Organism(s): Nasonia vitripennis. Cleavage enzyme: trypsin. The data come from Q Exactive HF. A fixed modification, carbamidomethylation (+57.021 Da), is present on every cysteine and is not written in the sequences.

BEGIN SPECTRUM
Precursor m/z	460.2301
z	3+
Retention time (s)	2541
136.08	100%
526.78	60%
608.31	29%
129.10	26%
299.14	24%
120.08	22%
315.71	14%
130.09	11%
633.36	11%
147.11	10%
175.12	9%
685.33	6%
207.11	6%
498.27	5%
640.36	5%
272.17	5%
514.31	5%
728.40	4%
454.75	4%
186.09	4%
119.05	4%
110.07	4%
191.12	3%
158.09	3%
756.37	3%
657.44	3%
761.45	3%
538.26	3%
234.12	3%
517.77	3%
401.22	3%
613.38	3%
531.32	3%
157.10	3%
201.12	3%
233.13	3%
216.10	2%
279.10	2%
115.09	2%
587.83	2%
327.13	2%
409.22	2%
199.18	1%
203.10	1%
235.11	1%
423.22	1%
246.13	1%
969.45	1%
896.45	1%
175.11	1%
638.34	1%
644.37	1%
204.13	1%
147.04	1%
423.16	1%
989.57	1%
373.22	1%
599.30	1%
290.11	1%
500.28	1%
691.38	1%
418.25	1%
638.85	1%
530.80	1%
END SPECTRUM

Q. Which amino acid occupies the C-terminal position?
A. R (arginine).

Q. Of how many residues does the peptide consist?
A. Residues: 11.

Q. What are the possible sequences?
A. YYGSYDVLSRR (confidence 0.99)

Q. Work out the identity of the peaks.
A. imm. Y at 136.08, y9++ at 526.78, y10++ at 608.31, a2 at 299.14, y5++ at 315.71, y1 at 175.12, y8++ at 498.27, y4-NH3 at 514.31, y6-NH3 at 728.40, y7++ at 454.75, y1-NH3 at 158.09, y9-H2O++ at 517.77, y3-NH3 at 401.22, y5-NH3 at 613.38, internal LS at 201.12, internal YD at 279.10, b2 at 327.13, y6++ at 373.22, y10-H2O++ at 599.30, y3 at 418.25
Apparently also in the isolation window: TTNADIKPLFEK [z=3] - y1 at 147.11, b2 at 203.10, y3 at 423.22, y5 at 633.36, y6 at 761.45, y8 at 989.57